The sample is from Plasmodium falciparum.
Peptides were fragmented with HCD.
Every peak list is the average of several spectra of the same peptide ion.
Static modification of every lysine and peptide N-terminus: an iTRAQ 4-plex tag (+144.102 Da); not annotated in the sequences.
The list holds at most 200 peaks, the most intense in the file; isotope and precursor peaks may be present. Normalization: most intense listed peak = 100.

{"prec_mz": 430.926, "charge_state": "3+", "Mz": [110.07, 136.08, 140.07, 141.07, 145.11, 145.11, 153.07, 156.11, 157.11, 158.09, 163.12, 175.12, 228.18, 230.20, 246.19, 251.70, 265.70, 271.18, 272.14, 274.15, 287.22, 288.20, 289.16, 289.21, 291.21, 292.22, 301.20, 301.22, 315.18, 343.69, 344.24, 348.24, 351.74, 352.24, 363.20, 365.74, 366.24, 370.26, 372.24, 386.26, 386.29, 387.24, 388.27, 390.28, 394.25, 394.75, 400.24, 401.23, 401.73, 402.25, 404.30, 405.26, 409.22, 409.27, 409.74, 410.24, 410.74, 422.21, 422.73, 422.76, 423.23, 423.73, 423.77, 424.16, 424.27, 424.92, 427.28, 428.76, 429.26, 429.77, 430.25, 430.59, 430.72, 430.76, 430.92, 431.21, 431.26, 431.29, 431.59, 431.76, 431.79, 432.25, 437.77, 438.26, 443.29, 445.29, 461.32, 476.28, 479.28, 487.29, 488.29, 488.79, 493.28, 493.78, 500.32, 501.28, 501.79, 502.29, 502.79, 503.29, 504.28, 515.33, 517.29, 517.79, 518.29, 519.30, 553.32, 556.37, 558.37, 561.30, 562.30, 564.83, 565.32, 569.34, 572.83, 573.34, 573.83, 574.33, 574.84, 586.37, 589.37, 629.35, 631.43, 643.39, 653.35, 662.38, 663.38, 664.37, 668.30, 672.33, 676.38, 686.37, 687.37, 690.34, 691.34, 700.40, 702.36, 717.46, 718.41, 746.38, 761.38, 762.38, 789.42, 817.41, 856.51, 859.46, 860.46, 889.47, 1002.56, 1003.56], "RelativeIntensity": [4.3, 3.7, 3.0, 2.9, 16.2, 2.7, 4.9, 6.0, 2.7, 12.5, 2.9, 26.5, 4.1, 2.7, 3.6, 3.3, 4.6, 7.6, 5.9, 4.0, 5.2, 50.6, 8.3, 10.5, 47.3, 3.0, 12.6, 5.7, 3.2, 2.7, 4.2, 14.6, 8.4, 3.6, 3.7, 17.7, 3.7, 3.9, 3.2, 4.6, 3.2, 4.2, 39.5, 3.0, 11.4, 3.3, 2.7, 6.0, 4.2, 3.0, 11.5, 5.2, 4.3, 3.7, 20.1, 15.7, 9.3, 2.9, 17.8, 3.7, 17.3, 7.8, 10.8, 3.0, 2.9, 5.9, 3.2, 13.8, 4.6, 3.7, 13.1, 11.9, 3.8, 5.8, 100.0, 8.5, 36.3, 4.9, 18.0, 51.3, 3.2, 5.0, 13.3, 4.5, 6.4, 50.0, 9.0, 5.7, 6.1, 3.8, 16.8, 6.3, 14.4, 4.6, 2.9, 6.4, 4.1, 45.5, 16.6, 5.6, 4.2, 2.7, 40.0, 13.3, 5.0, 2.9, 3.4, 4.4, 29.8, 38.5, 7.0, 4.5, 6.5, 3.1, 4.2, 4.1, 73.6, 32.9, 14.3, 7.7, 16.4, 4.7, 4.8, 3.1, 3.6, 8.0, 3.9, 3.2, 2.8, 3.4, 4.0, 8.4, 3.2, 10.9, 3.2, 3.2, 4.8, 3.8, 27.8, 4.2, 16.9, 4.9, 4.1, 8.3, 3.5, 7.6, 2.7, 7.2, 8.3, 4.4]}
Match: LKAEGSEIR - confident, 99%
Formula: C50[13C]6H99N15[15N]2O17 | Matched intensity: 39% | Cleavages seen: 8 of 8
Ions assigned: 430.92 -> precursor+++, 288.20 -> y2+, 502.29 -> b7++, 517.29 -> y8++, 561.30 -> y5+, 431.26 -> precursor+++ M+1, 175.12 -> y1+, 431.59 -> precursor+++ M+2, 365.74 -> b4++, 761.38 -> y7+, 502.79 -> b7++ M+1, 145.11 -> cleaved tag, 493.28 -> b7-H2O++, 428.76 -> b6-H2O++, 437.77 -> b6++, 517.79 -> y8++ M+1, 158.09 -> y1-NH3+, 394.25 -> b5++, 690.34 -> y6+, 289.21 -> y2+ M+1, 271.18 -> y2-NH3+, 562.30 -> y5+ M+1, 424.92 -> precursor-H2O+++, 301.22 -> b3++, 503.29 -> b7++ M+2, 518.29 -> y8++ M+2, 762.38 -> y7+ M+1, 493.78 -> b7-H2O++ M+1, 429.26 -> b6-H2O++ M+1, 265.70 -> b2++, 438.26 -> b6++ M+1, 504.28 -> y4+, 366.24 -> b4++ M+1, 856.51 -> b6-H2O+, 672.33 -> y6-H2O+, 394.75 -> b5++ M+1, 691.34 -> y6+ M+1, 230.20 -> a1+, 157.11 -> y1-H2O+